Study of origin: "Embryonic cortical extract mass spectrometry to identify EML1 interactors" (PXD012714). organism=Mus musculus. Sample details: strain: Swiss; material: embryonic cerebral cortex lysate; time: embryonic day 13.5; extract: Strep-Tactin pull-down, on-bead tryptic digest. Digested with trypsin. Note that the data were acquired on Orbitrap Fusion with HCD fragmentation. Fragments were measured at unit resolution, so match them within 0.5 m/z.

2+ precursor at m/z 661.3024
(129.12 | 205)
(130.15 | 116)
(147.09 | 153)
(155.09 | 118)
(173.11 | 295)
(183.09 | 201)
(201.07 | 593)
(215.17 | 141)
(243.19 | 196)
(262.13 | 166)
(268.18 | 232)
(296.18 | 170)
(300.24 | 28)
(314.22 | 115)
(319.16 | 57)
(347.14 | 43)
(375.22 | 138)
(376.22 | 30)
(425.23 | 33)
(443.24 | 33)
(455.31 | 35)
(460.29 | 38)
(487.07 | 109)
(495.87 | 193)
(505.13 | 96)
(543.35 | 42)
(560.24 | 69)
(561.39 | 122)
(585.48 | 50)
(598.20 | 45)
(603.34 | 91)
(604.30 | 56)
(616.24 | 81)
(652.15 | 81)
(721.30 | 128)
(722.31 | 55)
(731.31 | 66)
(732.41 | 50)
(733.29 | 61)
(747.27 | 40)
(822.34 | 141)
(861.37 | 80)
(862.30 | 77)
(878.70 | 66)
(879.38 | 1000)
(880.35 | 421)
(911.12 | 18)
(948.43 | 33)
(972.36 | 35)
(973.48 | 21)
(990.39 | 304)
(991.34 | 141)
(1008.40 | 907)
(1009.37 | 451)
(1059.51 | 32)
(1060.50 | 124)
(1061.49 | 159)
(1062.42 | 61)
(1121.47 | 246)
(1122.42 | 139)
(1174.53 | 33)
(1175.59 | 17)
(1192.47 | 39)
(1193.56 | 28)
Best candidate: EAMQRMDQANK (confidence 70%); or EMAQRMDQANK (confidence 5%); or something unlisted (confidence 25%)
The order of two neighbouring residues is in doubt.
Measured neutral mass: 1320.590 Da
Fragment annotation, assuming the first:
(129.12 | 205) y1-H2O
(130.15 | 116) n/a
(147.09 | 153) y1
(155.09 | 118) n/a
(173.11 | 295) a2
(183.09 | 201) b2-H2O
(201.07 | 593) b2
(215.17 | 141) n/a
(243.19 | 196) y2-H2O
(262.13 | 166) n/a
(268.18 | 232) n/a
(296.18 | 170) n/a
(300.24 | 28) n/a
(314.22 | 115) y3-H2O or b3-H2O
(319.16 | 57) n/a
(347.14 | 43) n/a
(375.22 | 138) n/a
(376.22 | 30) n/a
(425.23 | 33) n/a
(443.24 | 33) n/a
(455.31 | 35) n/a
(460.29 | 38) n/a
(487.07 | 109) n/a
(495.87 | 193) y8++ or b8++
(505.13 | 96) n/a
(543.35 | 42) n/a
(560.24 | 69) n/a
(561.39 | 122) y9++
(585.48 | 50) n/a
(598.20 | 45) b5-H2O
(603.34 | 91) n/a
(604.30 | 56) n/a
(616.24 | 81) b5
(652.15 | 81) parent-H2O++
(721.30 | 128) n/a
(722.31 | 55) n/a
(731.31 | 66) n/a
(732.41 | 50) n/a
(733.29 | 61) n/a
(747.27 | 40) b6
(822.34 | 141) n/a
(861.37 | 80) n/a
(862.30 | 77) n/a
(878.70 | 66) n/a
(879.38 | 1000) n/a
(880.35 | 421) n/a
(911.12 | 18) n/a
(948.43 | 33) n/a
(972.36 | 35) n/a
(973.48 | 21) n/a
(990.39 | 304) y8 or b8
(991.34 | 141) n/a
(1008.40 | 907) n/a
(1009.37 | 451) n/a
(1059.51 | 32) n/a
(1060.50 | 124) n/a
(1061.49 | 159) b9
(1062.42 | 61) b9 isotope
(1121.47 | 246) y9
(1122.42 | 139) y9 isotope
(1174.53 | 33) y10-H2O
(1175.59 | 17) n/a
(1192.47 | 39) y10
(1193.56 | 28) y10 isotope